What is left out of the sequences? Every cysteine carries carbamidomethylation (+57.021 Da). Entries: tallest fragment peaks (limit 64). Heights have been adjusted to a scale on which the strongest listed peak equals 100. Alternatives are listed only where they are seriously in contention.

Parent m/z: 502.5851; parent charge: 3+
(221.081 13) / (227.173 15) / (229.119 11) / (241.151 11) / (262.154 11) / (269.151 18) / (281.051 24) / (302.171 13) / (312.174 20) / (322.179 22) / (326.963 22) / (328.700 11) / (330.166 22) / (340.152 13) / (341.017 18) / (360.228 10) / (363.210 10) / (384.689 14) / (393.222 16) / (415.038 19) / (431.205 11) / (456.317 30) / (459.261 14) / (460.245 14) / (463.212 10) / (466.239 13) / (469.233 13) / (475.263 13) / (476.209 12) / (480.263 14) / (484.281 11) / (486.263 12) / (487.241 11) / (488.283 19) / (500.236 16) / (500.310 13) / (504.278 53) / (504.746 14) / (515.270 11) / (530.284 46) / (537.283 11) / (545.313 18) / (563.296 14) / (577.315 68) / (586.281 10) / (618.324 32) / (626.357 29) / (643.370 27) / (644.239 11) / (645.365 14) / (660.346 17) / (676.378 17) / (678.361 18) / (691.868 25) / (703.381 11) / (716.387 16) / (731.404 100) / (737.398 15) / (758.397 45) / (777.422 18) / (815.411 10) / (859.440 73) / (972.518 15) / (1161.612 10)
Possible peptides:
1. VDMSTLTDLHAFR (confidence 99%)
Elemental formula: C65H104N18O21S
Explained intensity: 18%
Backbone bonds with an ion: 7 of 12
Neutral mass: 1504.733 Da
Peak assignments:
(221.081 13) "unassigned" / (227.173 15) "unassigned" / (229.119 11) "unassigned" / (241.151 11) "unassigned" / (262.154 11) "unassigned" / (269.151 18) "unassigned" / (281.051 24) "unassigned" / (302.171 13) "unassigned" / (312.174 20) "unassigned" / (322.179 22) "unassigned" / (326.963 22) "unassigned" / (328.700 11) "unassigned" / (330.166 22) "unassigned" / (340.152 13) "unassigned" / (341.017 18) "unassigned" / (360.228 10) "unassigned" / (363.210 10) "unassigned" / (384.689 14) "unassigned" / (393.222 16) "y3" / (415.038 19) "unassigned" / (431.205 11) "unassigned" / (456.317 30) "unassigned" / (459.261 14) "unassigned" / (460.245 14) "unassigned" / (463.212 10) "unassigned" / (466.239 13) "unassigned" / (469.233 13) "unassigned" / (475.263 13) "unassigned" / (476.209 12) "unassigned" / (480.263 14) "unassigned" / (484.281 11) "unassigned" / (486.263 12) "unassigned" / (487.241 11) "unassigned" / (488.283 19) "unassigned" / (500.236 16) "unassigned" / (500.310 13) "unassigned" / (504.278 53) "unassigned" / (504.746 14) "unassigned" / (515.270 11) "unassigned" / (530.284 46) "y4" / (537.283 11) "y9^2+" / (545.313 18) "unassigned" / (563.296 14) "unassigned" / (577.315 68) "unassigned" / (586.281 10) "unassigned" / (618.324 32) "unassigned" / (626.357 29) "unassigned" / (643.370 27) "y5" / (644.239 11) "unassigned" / (645.365 14) "unassigned" / (660.346 17) "unassigned" / (676.378 17) "unassigned" / (678.361 18) "unassigned" / (691.868 25) "unassigned" / (703.381 11) "unassigned" / (716.387 16) "unassigned" / (731.404 100) "unassigned" / (737.398 15) "unassigned" / (758.397 45) "y6" / (777.422 18) "unassigned" / (815.411 10) "unassigned" / (859.440 73) "y7" / (972.518 15) "y8" / (1161.612 10) "unassigned"

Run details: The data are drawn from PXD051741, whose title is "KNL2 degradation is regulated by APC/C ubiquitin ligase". Sample organism: Arabidopsis thaliana. Sample conditions: extract: IgG bead affinity purification, in-gel tryptic digest. Digestion: trypsin. The experiment used maXis as its mass spectrometer.